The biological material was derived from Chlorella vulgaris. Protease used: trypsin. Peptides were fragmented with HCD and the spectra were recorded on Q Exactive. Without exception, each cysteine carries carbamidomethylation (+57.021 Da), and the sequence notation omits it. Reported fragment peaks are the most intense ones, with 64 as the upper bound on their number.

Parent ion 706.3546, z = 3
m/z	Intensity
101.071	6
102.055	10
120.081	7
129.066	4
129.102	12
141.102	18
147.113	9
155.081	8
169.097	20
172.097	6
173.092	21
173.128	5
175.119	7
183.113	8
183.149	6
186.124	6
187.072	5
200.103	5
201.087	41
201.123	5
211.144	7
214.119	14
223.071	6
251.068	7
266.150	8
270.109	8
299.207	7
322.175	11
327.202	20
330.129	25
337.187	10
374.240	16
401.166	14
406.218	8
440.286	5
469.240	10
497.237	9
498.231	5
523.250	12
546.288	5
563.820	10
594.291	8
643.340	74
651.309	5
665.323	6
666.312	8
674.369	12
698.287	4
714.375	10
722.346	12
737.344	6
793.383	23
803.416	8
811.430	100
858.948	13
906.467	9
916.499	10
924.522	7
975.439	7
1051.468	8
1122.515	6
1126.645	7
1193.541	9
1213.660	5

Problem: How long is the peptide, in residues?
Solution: A total of 24 residues.

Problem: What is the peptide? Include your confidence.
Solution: AEEAPPAAGEAGAALPAPGDGGIK
Certainty: very strong, 99%

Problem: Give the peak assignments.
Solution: 147.113 -> y1, 374.240 -> y4, 546.288 -> y6, 643.340 -> y7, 322.175 -> y7++, 714.375 -> y8, 811.430 -> y9, 406.218 -> y9++, 924.522 -> y10, 858.948 -> y20++, 201.087 -> b2, 330.129 -> b3, 401.166 -> b4, 666.312 -> b7, 737.344 -> b8, 1051.468 -> b12, 1122.515 -> b13, 1193.541 -> b14, 129.102 -> y1-H2O, 299.207 -> y3-H2O, 173.092 -> a2, 101.071 -> int. AG-CO, 129.066 -> int. AG, 141.102 -> int. AP-CO, 155.081 -> int. PG, 169.097 -> int. AP, 183.149 -> int. LP-CO, 187.072 -> int. GE, 200.103 -> int. AAG, 211.144 -> int. LP, 266.150 -> int. APP, 270.109 -> int. PGD, 337.187 -> int. APPA, 497.237 -> int. PAAGEA, 523.250 -> int. PPAAGE, 102.055 -> imm E

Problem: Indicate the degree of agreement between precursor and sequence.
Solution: m/z (calc) = 706.3552; error = -0.8 ppm.